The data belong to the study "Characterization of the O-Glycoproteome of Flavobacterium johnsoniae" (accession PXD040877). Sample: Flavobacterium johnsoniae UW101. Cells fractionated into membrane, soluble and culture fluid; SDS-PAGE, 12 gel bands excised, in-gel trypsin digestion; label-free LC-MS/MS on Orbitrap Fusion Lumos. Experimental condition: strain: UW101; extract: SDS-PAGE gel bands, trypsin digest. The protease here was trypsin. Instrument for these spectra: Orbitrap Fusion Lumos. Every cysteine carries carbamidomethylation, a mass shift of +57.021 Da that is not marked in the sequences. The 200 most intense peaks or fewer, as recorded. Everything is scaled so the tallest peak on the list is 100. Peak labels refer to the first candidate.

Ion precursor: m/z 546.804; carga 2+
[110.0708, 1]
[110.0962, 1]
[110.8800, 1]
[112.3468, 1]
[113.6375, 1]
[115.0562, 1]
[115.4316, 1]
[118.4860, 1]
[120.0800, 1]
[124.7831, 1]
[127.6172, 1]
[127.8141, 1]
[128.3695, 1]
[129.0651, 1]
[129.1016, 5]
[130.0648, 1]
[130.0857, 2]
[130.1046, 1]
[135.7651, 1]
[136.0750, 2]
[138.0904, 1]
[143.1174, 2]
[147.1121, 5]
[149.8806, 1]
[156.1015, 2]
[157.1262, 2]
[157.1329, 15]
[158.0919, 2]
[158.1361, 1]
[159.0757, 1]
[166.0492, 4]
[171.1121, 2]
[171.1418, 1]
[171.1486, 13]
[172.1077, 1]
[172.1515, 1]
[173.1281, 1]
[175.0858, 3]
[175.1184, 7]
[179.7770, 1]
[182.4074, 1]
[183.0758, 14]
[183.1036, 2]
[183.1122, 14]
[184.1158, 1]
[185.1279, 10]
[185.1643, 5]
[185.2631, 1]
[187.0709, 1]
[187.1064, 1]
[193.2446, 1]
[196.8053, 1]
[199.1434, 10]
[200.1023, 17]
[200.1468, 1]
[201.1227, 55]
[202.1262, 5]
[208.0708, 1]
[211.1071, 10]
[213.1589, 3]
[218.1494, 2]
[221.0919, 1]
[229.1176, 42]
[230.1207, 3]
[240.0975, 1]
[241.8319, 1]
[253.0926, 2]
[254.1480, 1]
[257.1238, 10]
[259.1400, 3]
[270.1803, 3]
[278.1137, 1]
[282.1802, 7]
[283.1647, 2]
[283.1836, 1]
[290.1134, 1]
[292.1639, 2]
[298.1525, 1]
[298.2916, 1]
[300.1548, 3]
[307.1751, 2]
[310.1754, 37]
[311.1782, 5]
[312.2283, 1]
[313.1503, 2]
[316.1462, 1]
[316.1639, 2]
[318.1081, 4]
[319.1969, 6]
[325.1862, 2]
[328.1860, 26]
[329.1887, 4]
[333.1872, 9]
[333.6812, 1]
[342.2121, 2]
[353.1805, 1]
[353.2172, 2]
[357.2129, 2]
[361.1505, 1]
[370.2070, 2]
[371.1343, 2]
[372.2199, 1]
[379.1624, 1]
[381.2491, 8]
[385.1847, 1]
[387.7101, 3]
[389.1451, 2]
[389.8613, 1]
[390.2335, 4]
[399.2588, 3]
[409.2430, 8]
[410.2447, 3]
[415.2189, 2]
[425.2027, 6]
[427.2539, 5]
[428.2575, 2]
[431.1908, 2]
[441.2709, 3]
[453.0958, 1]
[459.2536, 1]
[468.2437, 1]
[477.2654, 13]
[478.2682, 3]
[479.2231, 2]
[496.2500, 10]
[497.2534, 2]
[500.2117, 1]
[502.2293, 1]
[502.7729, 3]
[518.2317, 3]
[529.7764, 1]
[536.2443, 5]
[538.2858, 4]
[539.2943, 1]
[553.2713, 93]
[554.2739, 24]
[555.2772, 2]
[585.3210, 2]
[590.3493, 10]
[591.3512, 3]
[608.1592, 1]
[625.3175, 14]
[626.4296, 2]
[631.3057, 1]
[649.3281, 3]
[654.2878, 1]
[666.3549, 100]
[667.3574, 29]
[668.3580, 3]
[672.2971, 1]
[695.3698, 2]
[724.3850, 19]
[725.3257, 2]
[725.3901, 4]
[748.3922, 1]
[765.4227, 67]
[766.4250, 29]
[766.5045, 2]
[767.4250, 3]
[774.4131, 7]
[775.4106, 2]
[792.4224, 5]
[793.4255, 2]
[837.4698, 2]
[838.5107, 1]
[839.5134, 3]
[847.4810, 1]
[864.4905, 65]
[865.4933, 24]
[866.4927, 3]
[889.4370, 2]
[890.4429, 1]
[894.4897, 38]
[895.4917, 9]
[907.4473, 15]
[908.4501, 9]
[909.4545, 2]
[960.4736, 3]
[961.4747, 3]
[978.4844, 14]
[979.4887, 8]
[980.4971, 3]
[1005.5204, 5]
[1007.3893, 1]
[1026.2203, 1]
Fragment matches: 136.0750 [immonium Y], 143.1174 [int. IG-CO], 158.0919 [y1-NH3], 159.0757 [int. GT], 171.1121 [int. IG], 171.1486 [int. VV-CO], 172.1515 [int. VV-CO 13C], 175.1184 [y1], 185.1643 [int. VI-CO], 199.1434 [int. VV], 200.1468 [int. VV 13C], 201.1227 [a2], 202.1262 [a2 13C], 211.1071 [b2-H2O], 213.1589 [int. VI], 221.0919 [int. GY], 229.1176 [b2], 230.1207 [b2 13C], 259.1400 [y2-NH3], 270.1803 [int. VIG], 278.1137 [int. GYG], 310.1754 [b3-H2O], 311.1782 [b3-H2O 13C], 312.2283 [int. VVI], 316.1639 [y3-NH3], 328.1860 [b3], 329.1887 [b3 13C], 333.1872 [y3], 333.6812 [y6++], 379.1624 [int. GYGT], 399.2588 [a4], 409.2430 [b4-H2O], 410.2447 [b4-H2O 13C], 427.2539 [b4], 428.2575 [b4 13C], 479.2231 [y4-NH3], 496.2500 [y4], 497.2534 [y4 13C], 536.2443 [y5-NH3], 538.2858 [prec-NH3++], 553.2713 [y5], 554.2739 [y5 13C], 555.2772 [y5 13C2], 649.3281 [y6-NH3], 666.3549 [y6], 667.3574 [y6 13C], 668.3580 [y6 13C2], 748.3922 [y7-NH3], 765.4227 [y7], 766.4250 [y7 13C], 767.4250 [y7 13C2], 864.4905 [y8], 865.4933 [y8 13C], 866.4927 [y8 13C2]
Suggested sequence: EVVVIGYGTR
Assignment confidence: 99%
Alternative assignments: nothing close
Modified residues: none
Elemental formula: C49H81N13O15
Explained intensity: 62%
Bonds covered: 7 of 9
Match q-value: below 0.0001
Protein: SusC-like TonB-dependent receptor (Fjoh_3525, A5FE36)
Protein positions: 102-111
Observed mass: 1091.593 Da
Order taken from the database: E1-V2, G8-T9
Probably mixed in: AQGIVSLDYK, charge 2, m/z 547.29; its peaks: 147.1121 [y1], 200.1023 [b2], 257.1238 [b3], 370.2070 [b4], 425.2027 [y3], 625.3175 [y5], 724.3850 [y6], 837.4698 [y7], 894.4897 [y8]